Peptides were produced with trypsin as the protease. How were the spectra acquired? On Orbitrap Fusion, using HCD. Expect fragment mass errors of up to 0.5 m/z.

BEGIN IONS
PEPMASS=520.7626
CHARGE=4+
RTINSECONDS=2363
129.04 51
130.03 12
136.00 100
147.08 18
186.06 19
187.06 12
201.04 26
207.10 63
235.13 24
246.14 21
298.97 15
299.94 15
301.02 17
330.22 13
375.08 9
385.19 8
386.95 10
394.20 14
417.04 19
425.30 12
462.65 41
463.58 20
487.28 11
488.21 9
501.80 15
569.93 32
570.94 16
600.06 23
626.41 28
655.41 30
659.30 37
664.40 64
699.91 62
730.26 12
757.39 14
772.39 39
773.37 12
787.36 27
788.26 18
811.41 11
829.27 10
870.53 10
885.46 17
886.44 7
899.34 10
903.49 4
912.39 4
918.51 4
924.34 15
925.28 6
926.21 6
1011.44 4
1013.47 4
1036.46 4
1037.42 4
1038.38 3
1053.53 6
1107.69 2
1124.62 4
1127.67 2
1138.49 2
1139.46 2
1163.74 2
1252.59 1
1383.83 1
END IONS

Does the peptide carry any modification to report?
No, there is none to report.

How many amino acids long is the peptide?
A total of 18 residues.

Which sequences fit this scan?
  IPMTQEEITLHGHAFEAR | probable

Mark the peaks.
699.91 → b6
462.65 → y8²⁺
569.93 → y10²⁺
626.41 → y11²⁺
787.36 → y7
246.14 → y2
924.34 → y8
394.20 → y7²⁺
730.26 → y6
829.27 → b7
375.08 → y3
1037.42 → y9
1038.38 → y9 iso1

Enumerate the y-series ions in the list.
y2, y3, y6, y7, y8, y9, y10 and y11.

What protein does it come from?
Methylcrotonoyl-CoA carboxylase subunit alpha, mitochondrial (mccc1.S, Q6GMB7), residues 362 to 379 (other genes whose proteins hold it: 1).

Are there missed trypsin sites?
Count: 0.

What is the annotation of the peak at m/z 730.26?
Ion: y6. m/z: 730.26. Corresponds to the last 6 residues (HAFEAR), charge 1+.